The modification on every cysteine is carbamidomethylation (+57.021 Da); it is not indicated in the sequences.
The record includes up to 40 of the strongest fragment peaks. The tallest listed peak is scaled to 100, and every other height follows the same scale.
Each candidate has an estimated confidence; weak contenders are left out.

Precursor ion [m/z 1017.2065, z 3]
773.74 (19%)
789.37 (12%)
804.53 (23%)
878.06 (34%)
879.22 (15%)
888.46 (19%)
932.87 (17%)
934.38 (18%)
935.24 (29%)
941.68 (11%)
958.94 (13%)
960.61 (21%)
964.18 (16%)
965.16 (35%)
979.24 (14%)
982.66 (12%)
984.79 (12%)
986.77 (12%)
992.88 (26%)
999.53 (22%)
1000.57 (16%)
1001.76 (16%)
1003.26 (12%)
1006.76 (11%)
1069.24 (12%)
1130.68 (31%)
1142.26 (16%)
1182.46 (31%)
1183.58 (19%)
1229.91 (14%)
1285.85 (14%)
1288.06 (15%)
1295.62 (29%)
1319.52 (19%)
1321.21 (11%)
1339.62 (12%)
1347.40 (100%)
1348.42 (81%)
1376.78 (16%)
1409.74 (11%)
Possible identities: {"NNKPVNTSILNPLVHLLGDDAACIAYVK": "highly likely, 90%"}
Precursor mass error: -2.9 ppm
Share of listed intensity explained: 31%
Cleavages seen: 6 of 27
Precursor neutral mass: 3048.598 Da
Labelled peaks: [(1182.46, "y11"), (1295.62, "y12"), (773.74, "y14++"), (1347.40, "y25++"), (878.06, "b16++"), (1285.85, "b24++"), (1321.21, "b25++"), (1069.24, "b20-H2O++"), (1183.58, "y11 iso1")]

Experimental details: The sample was taken from Magallana gigas. The sample: material: gill mitochondria; extract: phosphoprotein-enriched mitochondrial proteins. Digestion enzyme: trypsin. Expect fragment mass errors of up to 0.5 m/z.